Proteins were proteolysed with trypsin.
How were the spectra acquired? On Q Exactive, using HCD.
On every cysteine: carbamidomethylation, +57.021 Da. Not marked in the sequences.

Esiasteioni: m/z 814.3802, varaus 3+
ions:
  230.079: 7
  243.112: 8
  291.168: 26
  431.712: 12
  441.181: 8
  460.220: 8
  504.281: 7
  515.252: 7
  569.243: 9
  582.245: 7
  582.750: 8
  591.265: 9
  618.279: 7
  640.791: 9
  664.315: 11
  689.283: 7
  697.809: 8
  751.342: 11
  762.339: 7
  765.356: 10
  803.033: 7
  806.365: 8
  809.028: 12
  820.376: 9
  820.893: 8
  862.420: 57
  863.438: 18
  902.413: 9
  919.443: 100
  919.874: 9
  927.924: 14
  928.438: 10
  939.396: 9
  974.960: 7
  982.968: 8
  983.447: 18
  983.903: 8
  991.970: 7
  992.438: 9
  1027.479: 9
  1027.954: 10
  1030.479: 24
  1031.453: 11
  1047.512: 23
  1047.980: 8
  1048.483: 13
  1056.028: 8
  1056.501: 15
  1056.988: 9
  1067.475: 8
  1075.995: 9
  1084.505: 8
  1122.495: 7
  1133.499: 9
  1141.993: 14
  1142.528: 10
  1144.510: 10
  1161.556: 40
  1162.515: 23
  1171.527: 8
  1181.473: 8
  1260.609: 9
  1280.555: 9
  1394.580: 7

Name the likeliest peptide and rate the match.
TGN[+0.9840]GGAQSQHQNVNQGPTCNVGSK - highly likely, 95%

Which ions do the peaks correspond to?
291.168 -> y3; 504.281 -> y5; 664.315 -> y6; 765.356 -> y7; 862.420 -> y8; 431.712 -> y8^2; 919.443 -> y9; 460.220 -> y9^2; 1260.609 -> y12; 820.376 -> y15^2; 927.924 -> y17^2; 991.970 -> y18^2; 1027.479 -> y19^2; 1084.505 -> y21^2; 1141.993 -> y22^2; 939.396 -> b10; 1181.473 -> b12; 1280.555 -> b13; 640.791 -> b13^2; 1394.580 -> b14; 697.809 -> b14^2; 902.413 -> y9-NH3; 1030.479 -> y10-NH3; 515.252 -> y10-H2O^2; 1144.510 -> y11-NH3; 982.968 -> y18-H2O^2; 983.447 -> y18-NH3^2; 1075.995 -> y21-NH3^2; 1133.499 -> y22-NH3^2; 441.181 -> b6-H2O; 582.245 -> b12-H2O^2; 689.283 -> b14-NH3^2; 1067.475 -> b21-NH3^2; 230.079 -> GN[+0.9840]G internal; 243.112 -> QN internal; 582.750 -> b12-H2O^2 isotope